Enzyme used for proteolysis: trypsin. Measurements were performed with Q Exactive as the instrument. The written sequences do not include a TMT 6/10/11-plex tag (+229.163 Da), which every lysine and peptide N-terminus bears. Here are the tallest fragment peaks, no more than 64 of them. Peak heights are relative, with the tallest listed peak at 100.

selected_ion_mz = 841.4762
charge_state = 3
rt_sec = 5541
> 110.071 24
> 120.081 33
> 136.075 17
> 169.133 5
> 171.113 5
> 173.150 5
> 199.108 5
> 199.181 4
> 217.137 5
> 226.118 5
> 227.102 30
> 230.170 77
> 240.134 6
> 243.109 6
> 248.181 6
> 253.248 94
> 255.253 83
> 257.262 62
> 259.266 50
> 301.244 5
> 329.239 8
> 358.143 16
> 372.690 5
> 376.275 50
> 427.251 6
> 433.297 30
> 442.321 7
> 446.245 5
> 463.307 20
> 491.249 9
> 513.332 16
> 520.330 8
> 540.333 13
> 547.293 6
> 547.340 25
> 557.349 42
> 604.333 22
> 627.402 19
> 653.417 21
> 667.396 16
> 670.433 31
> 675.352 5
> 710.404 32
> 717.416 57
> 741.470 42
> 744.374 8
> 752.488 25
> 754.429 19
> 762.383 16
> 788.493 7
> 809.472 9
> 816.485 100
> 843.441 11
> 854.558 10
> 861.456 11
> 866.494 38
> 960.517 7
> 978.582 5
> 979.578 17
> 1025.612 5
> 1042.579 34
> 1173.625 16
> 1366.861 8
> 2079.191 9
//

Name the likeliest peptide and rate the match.
NM(+15.99)IIVPEMIGSIIGVYNGK - almost certain

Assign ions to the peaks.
{"136.075": "Imm-Y", "230.170": "tag ion", "358.143": "internal PEM", "376.275": "y1", "427.251": "b2-CH4SO", "433.297": "y2", "491.249": "b2", "540.333": "b3-CH4SO", "547.340": "y3", "604.333": "b3", "653.417": "b4-CH4SO", "710.404": "y4", "717.416": "b4", "752.488": "b5-CH4SO", "788.493": "a5", "809.472": "y5", "816.485": "b5", "866.494": "y6", "978.582": "b7-CH4SO", "979.578": "y7", "1042.579": "b7", "1173.625": "b8"}
Further peaks fit a co-eluting peptide: VLDLAIPVNRPGQLQSFLLSGNQNQQNYLSGFSK (5+, m/z 841.67): b2 442.321, y2 463.307, b3 557.349, y4 667.396, b4 670.433, b5 741.470, y5 754.429, b6 854.558